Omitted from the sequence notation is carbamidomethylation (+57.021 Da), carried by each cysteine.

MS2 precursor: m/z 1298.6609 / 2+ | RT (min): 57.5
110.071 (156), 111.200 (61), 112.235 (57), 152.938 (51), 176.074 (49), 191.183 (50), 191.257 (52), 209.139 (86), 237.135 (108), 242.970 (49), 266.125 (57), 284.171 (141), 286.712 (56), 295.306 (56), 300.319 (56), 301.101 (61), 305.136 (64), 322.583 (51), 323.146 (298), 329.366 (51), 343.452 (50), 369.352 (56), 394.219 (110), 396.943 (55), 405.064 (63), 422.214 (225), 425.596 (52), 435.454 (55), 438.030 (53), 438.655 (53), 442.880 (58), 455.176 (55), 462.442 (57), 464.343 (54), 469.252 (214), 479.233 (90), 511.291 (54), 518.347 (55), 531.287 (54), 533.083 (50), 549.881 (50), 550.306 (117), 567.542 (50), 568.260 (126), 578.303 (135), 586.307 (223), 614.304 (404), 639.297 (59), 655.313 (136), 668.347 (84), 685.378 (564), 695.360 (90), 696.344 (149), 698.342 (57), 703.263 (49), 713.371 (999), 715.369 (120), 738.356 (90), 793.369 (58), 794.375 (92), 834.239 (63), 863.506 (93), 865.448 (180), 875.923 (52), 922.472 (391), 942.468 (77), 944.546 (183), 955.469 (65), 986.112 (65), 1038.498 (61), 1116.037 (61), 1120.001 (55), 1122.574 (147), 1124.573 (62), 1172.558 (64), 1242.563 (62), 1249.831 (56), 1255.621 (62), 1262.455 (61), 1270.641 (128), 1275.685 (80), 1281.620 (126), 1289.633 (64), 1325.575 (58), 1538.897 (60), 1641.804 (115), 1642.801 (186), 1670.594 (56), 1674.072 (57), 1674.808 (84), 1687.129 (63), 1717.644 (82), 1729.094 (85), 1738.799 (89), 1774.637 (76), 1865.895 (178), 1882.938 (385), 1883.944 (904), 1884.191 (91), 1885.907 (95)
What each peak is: y2 (284.171) | y5 (469.252) | y7 (655.313) | y9 (865.448) | y10 (922.472) | y19 (1882.938) | b5 (614.304) | b6 (713.371) | y4-H2O (394.219) | b6-H2O (695.360) | b6-NH3 (696.344) | a5 (586.307) | a6 (685.378) | precursor-NH3²⁺ (1289.633) | GAH internal (266.125) | GQH internal (323.146) | GQHV internal (422.214) | immonium H (110.071) | y19 13C (1883.944)
Rank 1: YKGQHVPGSPFQFTVGPLGEGGAHK with an M+1 precursor
Match confidence: favoured
Close rivals: YKGQHVPGSPFQ[Deamidated]FTVGPLGEGGAHK [outside chance]
Source protein: Filamin-A (FLNA, P21333); Protein positions: 2216-2240; Species: Homo sapiens; Observed mass: 2595.307 Da (M+1 peak)

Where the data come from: Sample origin: Homo sapiens. Experimental condition: clinical group: histologically normal; time: adult; material: urinary bladder; extract: basic reversed-phase peptide fractionation; method: basic reversed-phase fractionation, LTQ Orbitrap Elite; fraction: 24. Peptides were produced with trypsin as the protease. Fragment ions were generated by HCD.